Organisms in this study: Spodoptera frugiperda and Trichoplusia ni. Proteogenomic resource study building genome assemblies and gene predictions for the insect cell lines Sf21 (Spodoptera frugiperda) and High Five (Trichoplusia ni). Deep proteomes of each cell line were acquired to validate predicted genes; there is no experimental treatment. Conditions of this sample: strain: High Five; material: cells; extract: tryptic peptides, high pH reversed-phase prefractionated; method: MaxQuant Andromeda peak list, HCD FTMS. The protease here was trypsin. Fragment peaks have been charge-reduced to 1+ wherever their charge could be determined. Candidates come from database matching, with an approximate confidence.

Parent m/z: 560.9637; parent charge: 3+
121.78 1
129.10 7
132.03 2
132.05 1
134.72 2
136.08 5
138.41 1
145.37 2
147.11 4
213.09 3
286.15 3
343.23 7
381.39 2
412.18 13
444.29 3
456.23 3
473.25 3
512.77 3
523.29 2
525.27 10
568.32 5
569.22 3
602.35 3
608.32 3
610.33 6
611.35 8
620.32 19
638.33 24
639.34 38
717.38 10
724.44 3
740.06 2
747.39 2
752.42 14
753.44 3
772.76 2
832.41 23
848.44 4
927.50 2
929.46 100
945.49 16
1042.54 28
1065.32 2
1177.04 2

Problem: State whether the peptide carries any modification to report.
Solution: Modifications to report: none.

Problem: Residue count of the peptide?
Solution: Length: 17 residues.

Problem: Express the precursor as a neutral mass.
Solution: With 1.00728 as the proton mass, (m/z − 1.00728) × 3 = 1679.869 Da.

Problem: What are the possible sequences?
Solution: KVPEGGAIPDDASTPVK, probability 99%

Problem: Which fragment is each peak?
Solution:
mz,ion
129.10,y1-H2O
147.11,y1
213.09,int(PD)
343.23,y3
412.18,int(PEGGA)
444.29,y4
456.23,y9-H2O++
512.77,y10-H2O++
525.27,int(PEGGAI)
568.32,b6
602.35,y6
611.35,a7
639.34,b7
717.38,y7
724.44,a8
752.42,b8
832.41,y8
929.46,y9
1042.54,y10

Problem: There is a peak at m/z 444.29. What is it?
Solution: Peak at m/z 444.29, assigned y4: the last 4 residues (TPVK), charge 1+.

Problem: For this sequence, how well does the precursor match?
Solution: Calc. m/z 560.9649, error -2.2 ppm.

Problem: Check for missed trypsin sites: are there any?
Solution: Cleavage was missed after K1, for a total of 1.